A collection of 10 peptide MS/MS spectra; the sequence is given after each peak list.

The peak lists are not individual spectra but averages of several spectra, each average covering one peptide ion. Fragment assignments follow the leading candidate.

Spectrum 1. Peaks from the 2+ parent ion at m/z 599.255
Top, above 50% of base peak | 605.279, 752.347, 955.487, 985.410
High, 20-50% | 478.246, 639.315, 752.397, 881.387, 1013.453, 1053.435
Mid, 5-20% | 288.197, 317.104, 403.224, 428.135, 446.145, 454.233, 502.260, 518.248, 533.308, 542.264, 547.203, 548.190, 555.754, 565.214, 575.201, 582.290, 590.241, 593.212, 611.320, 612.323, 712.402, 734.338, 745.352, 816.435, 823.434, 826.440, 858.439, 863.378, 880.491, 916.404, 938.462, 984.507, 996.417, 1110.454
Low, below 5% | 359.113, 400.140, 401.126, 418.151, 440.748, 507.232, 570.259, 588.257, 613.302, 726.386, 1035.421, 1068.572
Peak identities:
288.197 → y2
317.104 → b4
359.113 → internal-GGDE
403.224 → y3
418.151 → a5
428.135 → b5-H2O
446.145 → b5
518.248 → y4
565.214 → a6
575.201 → b6-H2O
588.257 → y5-NH3
590.241 → parent-H2O++
593.212 → b6
605.279 → y5
734.338 → y6-H2O
752.347 → y6
863.378 → y7-H2O
881.387 → y7
996.417 → y8
1035.421 → y9-H2O
1053.435 → y9
1110.454 → y10
Best hit: SGGDEFSDDLR - almost certain, 99%
Modified residues: none
Theoretical neutral mass: 1196.4946 Da
Backbone bonds with an ion: 9 of 10

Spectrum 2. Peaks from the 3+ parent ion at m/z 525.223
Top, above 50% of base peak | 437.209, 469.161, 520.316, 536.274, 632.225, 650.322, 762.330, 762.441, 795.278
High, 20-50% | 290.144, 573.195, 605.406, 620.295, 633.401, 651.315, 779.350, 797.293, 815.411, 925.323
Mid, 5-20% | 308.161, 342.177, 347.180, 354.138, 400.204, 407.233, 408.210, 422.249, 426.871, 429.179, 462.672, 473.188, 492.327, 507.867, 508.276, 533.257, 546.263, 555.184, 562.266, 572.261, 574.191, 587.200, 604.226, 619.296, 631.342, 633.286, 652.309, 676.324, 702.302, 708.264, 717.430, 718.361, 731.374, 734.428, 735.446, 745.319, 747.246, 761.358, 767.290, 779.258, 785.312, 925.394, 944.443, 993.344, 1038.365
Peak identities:
290.144 → y2
354.138 → b3
437.209 → y3
462.672 → b7++
469.161 → b4
536.274 → y4
604.226 → a5
632.225 → b5
633.286 → y5-NH3
650.322 → y5
651.315 → y5 iso1
652.309 → y5 iso2
761.358 → y6-H2O
762.330 → y6-NH3
767.290 → a6
779.350 → y6
795.278 → b6
925.394 → y7-NH3
1038.365 → b8
Best hit: SHEDYYENVFDR - almost certain, 99%
Modified residues: none
Theoretical neutral mass: 1572.6481 Da
Backbone bonds with an ion: 8 of 11

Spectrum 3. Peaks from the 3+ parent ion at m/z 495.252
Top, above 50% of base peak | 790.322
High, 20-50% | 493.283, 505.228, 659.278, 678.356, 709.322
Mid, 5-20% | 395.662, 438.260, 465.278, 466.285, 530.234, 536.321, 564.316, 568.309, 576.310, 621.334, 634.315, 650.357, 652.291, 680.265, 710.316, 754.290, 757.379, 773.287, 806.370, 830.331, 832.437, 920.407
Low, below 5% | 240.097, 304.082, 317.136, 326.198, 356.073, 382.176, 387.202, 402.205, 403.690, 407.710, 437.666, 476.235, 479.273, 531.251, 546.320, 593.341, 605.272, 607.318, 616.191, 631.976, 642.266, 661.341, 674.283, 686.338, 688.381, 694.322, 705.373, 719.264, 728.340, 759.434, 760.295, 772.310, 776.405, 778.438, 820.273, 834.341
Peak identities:
403.690 → y8++
407.710 → b10-H2O++
465.278 → a5
493.283 → b5
505.228 → y5
536.321 → a6
546.320 → b6-H2O
564.316 → b6
593.341 → a7
621.334 → b7
650.357 → a8
652.291 → y6
661.341 → b8-NH3
678.356 → b8
709.322 → y7
710.316 → y7 iso1
757.379 → b9-H2O
806.370 → y8
832.437 → b10
920.407 → y10
Best hit: RPAPAAGGPGFGDSAR - highly likely, 90%
Modified residues: none
Theoretical neutral mass: 1482.7328 Da
Backbone bonds with an ion: 7 of 15

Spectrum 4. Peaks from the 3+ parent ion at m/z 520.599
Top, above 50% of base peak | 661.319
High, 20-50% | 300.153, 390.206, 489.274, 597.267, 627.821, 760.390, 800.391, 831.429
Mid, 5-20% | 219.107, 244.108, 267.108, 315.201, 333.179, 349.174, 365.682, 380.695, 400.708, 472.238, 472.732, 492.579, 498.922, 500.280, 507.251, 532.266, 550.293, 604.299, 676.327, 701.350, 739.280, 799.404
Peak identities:
380.695 → y7++
390.206 → y3
489.274 → y4
604.299 → y5
661.319 → y6
760.390 → y7
800.391 → b8
831.429 → y8
Best hit: TSAPSVWAVGDVTNR - highly likely, 90%
Modified residues: none
Theoretical neutral mass: 1558.7740 Da
Backbone bonds with an ion: 6 of 14

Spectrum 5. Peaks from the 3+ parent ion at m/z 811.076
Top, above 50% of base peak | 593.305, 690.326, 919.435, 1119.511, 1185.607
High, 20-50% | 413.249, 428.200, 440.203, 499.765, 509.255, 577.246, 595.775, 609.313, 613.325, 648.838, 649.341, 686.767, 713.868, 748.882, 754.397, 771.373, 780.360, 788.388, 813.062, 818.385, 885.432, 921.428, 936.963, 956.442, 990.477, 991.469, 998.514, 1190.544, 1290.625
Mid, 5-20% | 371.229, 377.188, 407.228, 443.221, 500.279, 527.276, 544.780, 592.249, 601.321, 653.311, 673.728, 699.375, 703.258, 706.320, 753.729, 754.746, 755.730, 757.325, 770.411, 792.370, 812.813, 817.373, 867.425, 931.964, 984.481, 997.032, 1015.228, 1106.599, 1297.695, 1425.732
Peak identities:
428.200 → b4
509.255 → b5-H2O
527.276 → b5
577.246 → y5
595.775 → y11++
609.313 → b6-NH3
690.326 → y6
754.397 → b8
818.385 → y7
919.435 → y8
990.477 → y9
1119.511 → y10
1190.544 → y11
Best hit: QIADVVGAM[Oxidation]LQVAEATQLEDGTR - highly likely, 90%
Modified residues: oxidation on M9
Theoretical neutral mass: 2430.2061 Da
Backbone bonds with an ion: 10 of 22

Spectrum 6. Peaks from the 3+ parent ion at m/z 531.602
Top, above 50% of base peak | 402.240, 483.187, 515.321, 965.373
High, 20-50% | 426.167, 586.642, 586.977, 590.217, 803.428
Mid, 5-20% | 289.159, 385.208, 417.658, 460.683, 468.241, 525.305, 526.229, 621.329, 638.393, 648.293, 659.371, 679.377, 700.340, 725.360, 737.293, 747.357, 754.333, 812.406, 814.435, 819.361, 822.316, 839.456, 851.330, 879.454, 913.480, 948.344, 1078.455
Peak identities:
289.159 → y3
385.208 → y4-NH3
402.240 → y4
417.658 → b7-NH3++
426.167 → b7++
483.187 → b8++
515.321 → y5
590.217 → b5
725.360 → y13++
737.293 → b6
839.456 → y8-NH3
851.330 → b7
948.344 → b8-NH3
965.373 → b8
1078.455 → b9
Best hit: [Acetyl]-TDGHHFNNILLGGR - almost certain, 99%
Modified residues: acetylation on the N-terminus
Theoretical neutral mass: 1591.7855 Da
Backbone bonds with an ion: 8 of 13
Species: Zea mays

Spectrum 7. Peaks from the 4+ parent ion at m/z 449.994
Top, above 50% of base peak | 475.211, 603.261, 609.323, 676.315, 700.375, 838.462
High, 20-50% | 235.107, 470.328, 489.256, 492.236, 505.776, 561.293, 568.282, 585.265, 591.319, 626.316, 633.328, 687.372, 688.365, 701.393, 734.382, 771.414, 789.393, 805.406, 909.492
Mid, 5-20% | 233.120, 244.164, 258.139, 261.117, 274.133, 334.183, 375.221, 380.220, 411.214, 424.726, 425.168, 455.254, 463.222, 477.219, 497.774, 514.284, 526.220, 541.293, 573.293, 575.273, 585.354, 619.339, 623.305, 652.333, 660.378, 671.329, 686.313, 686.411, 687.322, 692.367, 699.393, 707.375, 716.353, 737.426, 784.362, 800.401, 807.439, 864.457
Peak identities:
233.120 → a2
258.139 → y2-H2O
261.117 → b2
274.133 → internal-TAT
334.183 → internal-PHV
375.221 → y3
411.214 → y7-NH3++
455.254 → y8++
463.222 → internal-PHVE
475.211 → b4
505.776 → y9++
541.293 → y10++
575.273 → a5
585.265 → b5-H2O
591.319 → y5-H2O
603.261 → b5
609.323 → y5
716.353 → b6
737.426 → y6
838.462 → y7
909.492 → y8
Best hit: PYVDQIATATKPHVEK - almost certain, 99%
Modified residues: none
Theoretical neutral mass: 1795.9468 Da
Backbone bonds with an ion: 10 of 15

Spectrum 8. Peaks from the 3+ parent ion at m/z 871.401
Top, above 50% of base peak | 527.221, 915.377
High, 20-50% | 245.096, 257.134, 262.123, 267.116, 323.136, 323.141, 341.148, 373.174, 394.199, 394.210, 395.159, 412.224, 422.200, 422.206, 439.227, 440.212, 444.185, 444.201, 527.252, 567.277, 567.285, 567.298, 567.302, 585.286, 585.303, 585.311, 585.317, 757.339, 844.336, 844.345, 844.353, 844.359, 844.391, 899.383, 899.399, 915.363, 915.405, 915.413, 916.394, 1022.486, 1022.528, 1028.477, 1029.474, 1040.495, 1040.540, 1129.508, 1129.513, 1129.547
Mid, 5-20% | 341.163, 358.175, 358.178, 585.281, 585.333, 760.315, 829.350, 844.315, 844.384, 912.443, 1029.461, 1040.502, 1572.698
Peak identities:
341.148 → b3-NH3
358.175 → b3
439.227 → b4-H2O
440.212 → b4-NH3
444.185 → internal-PM[Oxidation]QA
527.221 → y4
567.285 → b5-H2O
585.303 → b5
844.345 → y7
912.443 → b8
915.377 → y8
916.394 → y8 iso1
1022.486 → b9-H2O
1028.477 → y9
1029.474 → y9 iso1
1040.502 → b9
1129.513 → y10
1572.698 → y14
Best hit: QQTVQPETQPM[Oxidation]QATLASTEDQQH - almost certain, 99%
Modified residues: oxidation on M11
Theoretical neutral mass: 2611.1820 Da
Backbone bonds with an ion: 9 of 22

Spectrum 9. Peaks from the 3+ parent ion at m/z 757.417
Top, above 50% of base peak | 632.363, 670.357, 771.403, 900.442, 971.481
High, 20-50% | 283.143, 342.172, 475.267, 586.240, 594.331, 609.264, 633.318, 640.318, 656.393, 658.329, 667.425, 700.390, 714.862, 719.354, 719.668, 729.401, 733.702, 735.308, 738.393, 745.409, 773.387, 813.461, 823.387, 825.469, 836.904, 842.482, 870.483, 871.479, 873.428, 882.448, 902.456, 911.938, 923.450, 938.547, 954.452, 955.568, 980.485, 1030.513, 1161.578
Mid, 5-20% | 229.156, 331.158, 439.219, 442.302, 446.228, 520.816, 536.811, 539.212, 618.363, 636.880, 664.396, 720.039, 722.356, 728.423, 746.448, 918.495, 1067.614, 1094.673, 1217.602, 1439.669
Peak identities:
331.158 → b4
658.329 → y14++
670.357 → y7
714.862 → y15++
729.401 → b8
771.403 → y8
842.482 → b9
882.448 → y9-H2O
900.442 → y9
954.452 → y10-NH3
955.568 → b10
971.481 → y10
Best hit: SVGSALITLLVGSTAETGNAGPVR - highly likely, 90%
Modified residues: none
Theoretical neutral mass: 2269.2278 Da
Backbone bonds with an ion: 8 of 23

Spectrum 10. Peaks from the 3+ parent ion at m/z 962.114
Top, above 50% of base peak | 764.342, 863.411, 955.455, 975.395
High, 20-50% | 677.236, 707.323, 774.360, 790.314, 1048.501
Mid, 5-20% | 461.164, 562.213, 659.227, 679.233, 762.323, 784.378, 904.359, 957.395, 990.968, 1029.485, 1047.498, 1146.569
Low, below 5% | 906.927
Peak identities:
461.164 → b4
562.213 → b5
659.227 → b6-H2O
677.236 → b6
707.323 → y7
762.323 → a7
764.342 → y8
774.360 → y17++
790.314 → b7
863.411 → y9
904.359 → b8
906.927 → y20++
955.455 → y21++
975.395 → b9
990.968 → y22++
Best hit: [Acetyl]-SAMETDINAPPPAPAGEGSSVVGPSSSSSR - highly likely, 90%
Modified residues: acetylation on the N-terminus
Theoretical neutral mass: 2883.3192 Da
Backbone bonds with an ion: 11 of 29

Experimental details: The origin of the sample is Zea mays. Fragmentation was carried out by CID.